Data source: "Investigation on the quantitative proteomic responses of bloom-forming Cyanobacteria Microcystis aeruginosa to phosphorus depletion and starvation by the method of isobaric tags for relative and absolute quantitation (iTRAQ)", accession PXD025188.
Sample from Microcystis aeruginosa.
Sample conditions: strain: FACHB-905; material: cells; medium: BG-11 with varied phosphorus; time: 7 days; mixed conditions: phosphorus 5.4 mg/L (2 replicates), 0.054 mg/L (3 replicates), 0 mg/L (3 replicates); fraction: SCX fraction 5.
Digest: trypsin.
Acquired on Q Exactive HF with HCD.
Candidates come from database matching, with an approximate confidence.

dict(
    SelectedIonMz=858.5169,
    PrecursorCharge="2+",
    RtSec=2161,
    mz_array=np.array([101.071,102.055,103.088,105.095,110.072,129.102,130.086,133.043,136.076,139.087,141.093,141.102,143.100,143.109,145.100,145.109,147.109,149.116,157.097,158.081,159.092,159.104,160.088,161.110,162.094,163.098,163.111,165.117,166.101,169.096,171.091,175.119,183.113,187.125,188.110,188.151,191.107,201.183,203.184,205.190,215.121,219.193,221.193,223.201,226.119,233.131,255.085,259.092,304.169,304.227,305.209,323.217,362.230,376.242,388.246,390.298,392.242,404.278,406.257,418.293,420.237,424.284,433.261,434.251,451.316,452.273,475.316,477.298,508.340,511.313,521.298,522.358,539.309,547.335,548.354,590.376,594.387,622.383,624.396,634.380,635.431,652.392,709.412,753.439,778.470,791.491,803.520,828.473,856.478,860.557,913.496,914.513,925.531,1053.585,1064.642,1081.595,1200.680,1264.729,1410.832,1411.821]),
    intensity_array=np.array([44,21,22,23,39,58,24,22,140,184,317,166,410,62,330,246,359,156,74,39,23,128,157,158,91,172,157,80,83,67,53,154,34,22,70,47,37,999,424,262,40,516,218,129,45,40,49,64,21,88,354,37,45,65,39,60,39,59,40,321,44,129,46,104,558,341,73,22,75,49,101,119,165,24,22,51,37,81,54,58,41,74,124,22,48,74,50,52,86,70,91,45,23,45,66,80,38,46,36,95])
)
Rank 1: [+304.2054]-FSIGFGPALAK[+304.2054] (99%)
Mods: an iTRAQ 8-plex tag on the N-terminus and an iTRAQ 8-plex tag on K11 | Formula: C68[13C]14H130N18[15N]2O19 | Error: -2.3 ppm | Intensity explained: 23% | Bond coverage: 9 of 10 | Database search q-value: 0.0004 | Protein match: Zinc metalloprotease (MAE_02860, B0JMU4) | Species: Microcystis aeruginosa
Fragment annotation:
mz,ion
305.209,tag ion
424.284,a1
451.316,y1
452.273,b1
511.313,a2
521.298,b2-H2O
522.358,y2
539.309,b2
624.396,a3
634.380,b3-H2O
635.431,y3
652.392,b3
709.412,b4
803.520,y5
856.478,b5
860.557,y6
913.496,b6
1064.642,y8
1081.595,b8
1264.729,y10